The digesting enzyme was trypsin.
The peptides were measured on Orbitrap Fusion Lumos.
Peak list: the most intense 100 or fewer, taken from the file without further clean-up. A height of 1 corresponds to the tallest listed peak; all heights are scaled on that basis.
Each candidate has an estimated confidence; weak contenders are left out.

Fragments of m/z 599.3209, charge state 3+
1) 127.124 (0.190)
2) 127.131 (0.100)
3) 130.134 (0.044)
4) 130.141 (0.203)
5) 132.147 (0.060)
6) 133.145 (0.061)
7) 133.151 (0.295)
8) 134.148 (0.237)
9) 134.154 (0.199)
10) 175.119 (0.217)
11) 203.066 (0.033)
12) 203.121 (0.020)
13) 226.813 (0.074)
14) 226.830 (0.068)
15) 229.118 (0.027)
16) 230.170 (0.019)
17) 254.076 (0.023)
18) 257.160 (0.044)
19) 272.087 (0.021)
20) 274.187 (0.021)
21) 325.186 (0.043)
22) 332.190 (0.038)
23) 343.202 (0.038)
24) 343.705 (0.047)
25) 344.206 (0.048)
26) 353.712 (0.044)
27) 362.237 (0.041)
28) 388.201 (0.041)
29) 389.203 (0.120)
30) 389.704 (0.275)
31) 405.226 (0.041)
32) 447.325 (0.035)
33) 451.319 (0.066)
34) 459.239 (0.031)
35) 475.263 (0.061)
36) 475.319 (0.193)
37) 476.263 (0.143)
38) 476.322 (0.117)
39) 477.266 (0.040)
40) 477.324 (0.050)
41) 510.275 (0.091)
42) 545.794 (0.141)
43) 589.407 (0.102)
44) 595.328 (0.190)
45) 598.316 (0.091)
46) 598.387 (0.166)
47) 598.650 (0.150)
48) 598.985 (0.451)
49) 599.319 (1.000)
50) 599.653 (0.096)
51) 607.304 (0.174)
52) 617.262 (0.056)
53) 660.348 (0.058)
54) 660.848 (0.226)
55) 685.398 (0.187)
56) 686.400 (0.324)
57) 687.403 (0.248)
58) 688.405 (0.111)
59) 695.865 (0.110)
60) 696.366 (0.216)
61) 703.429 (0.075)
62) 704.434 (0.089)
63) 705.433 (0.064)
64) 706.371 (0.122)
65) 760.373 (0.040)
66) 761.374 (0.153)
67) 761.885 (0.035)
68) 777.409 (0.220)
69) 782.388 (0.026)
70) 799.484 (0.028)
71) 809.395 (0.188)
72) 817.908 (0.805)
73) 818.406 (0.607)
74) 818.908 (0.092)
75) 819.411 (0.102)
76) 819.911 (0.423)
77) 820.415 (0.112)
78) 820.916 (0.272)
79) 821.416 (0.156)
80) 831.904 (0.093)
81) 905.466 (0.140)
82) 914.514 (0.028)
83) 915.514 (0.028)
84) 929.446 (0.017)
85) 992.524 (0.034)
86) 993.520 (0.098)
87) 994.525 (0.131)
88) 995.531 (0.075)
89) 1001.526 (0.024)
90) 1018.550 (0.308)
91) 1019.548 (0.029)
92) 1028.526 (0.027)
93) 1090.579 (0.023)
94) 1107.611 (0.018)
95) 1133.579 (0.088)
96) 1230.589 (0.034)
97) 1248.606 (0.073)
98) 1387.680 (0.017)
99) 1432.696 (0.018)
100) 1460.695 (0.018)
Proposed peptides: {"[TMTpro]-SRDDLQAVMAMVR": "99%"}
Monoisotopic mass: 1794.9405 Da; Mass error: +0.2 ppm; Bond coverage: 11 of 12; Measured neutral mass: 1794.941 Da; Order taken from the database: S1-R2
Ion assignments: reporter ion (127.124); reporter ion (127.131); reporter ion (130.134); reporter ion (130.141); reporter ion (132.147); reporter ion (133.145); reporter ion (133.151); reporter ion (134.148); reporter ion (134.154); y_1 (175.119); internal-DL (229.118); y_2-NH3 (257.160); y_2 (274.187); b_3^2 (332.190); y_3-NH3 (388.201); b_4^2 (389.704); y_3 (405.226); y_4-NH3 (459.239); y_4 (476.263); y_4 iso1 (477.266); b_6^2 (510.275); b_7^2 (545.794); b_8^2 (595.328); precursor^3 (599.319); precursor^3 iso1 (599.653); y_5 (607.304); b_9^2 (660.848); b_10^2 (696.366); y_6 (706.371); b_4-NH3 (761.374); b_11^2 (761.885); y_7 (777.409); y_8 (905.466); b_6-H2O (1001.526); y_9 (1018.550); y_9 iso1 (1019.548); b_7 (1090.579); y_10 (1133.579); y_11-H2O (1230.589); y_11 (1248.606); y_12-NH3 (1387.680)